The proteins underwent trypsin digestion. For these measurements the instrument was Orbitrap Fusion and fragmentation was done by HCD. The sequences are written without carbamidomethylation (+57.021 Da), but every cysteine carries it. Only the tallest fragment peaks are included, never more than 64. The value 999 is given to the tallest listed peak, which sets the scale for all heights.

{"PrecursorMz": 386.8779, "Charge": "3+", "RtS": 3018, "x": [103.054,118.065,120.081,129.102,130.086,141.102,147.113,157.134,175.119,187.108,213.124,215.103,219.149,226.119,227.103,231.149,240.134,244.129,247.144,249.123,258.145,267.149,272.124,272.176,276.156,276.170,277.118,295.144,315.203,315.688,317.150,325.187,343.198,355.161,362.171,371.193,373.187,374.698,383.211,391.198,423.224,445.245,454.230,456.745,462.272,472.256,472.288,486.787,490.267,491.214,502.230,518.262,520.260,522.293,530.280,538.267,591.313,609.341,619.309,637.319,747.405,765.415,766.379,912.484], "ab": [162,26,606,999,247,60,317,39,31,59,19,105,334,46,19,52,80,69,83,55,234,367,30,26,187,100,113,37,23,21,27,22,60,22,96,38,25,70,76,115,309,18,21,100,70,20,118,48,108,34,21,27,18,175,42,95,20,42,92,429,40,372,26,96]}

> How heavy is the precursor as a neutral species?
With 1.00728 as the proton mass, (m/z − 1.00728) × 3 = 1157.612 Da.

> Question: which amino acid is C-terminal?
K (lysine).

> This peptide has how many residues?
9 residues.

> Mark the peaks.
y1 +K = 147.11 | y2 +E = 276.16 | y3 +F = 423.22 | y4 +V = 522.29 | y5 +D = 637.32 | y6 +K = 765.42 | y6^2 = 383.21 | y7 +F = 912.48 | y7^2 = 456.75 | y8^2 +F = 530.28 | b2 +VF = 247.14 | y1-H2O = 129.10 | y1-NH3 = 130.09 | y2-H2O = 258.15 | y5-H2O = 619.31 | y6-H2O = 747.41 | y6-NH3^2 = 374.70 | a2 = 219.15 | int(DV-CO) = 187.11 | int(DV) = 215.10 | int(KD) = 244.13 | int(FE-CO) = 249.12 | int(FF-CO) = 267.15 | int(FK) = 276.17 | int(FE) = 277.12 | int(FF) = 295.14 | int(KDV) = 343.20 | int(DVF) = 362.17 | int(FKD) = 391.20 | int(FKDV) = 490.27 | int(DVFE) = 491.21 | int(FFKD) = 538.27 | immonium F = 120.08

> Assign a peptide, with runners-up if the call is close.
  VFFKDVFEK (0.99)

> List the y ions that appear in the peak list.
y1, y2, y3, y4, y5, y6, y7 and y8.

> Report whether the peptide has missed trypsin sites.
The number of missed sites is 1: after K4.

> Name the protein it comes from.
Isocitrate dehydrogenase [NADP] (icd, A0AA86ANI6, Sulfurospirillum multivorans), residues 275 to 283.